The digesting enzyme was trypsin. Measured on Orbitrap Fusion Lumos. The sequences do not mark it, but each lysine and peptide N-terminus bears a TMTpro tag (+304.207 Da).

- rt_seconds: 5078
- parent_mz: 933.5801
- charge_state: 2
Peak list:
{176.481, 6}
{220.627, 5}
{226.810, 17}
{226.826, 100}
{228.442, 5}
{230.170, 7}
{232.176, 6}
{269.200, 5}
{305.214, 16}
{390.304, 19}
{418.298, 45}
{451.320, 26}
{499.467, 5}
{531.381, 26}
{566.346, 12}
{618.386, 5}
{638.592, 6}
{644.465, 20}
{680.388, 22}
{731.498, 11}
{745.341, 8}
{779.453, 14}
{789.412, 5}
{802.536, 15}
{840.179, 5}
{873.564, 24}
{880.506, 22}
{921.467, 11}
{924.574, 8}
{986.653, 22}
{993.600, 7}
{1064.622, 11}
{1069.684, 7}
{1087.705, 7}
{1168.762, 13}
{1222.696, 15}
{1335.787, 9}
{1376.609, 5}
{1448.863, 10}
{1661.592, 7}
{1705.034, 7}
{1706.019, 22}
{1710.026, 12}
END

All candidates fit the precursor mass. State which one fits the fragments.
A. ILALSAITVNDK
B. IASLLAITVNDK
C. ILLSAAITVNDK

ILLSAAITVNDK, choice C.

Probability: 99%
Peaks accounted for:
418.30	b1
451.32	y1
531.38	b2
873.56	b6
880.51	y5
986.65	b7
680.39	y3
644.47	b3
390.30	a1
305.21	cleaved tag
1222.70	y9
802.54	b5
779.45	y4
1168.76	b9-H2O
566.35	y2
731.50	b4
1064.62	y7
1448.86	y11
1335.79	y10
924.57	precursor-H2O++
1087.71	b8
1069.68	b8-H2O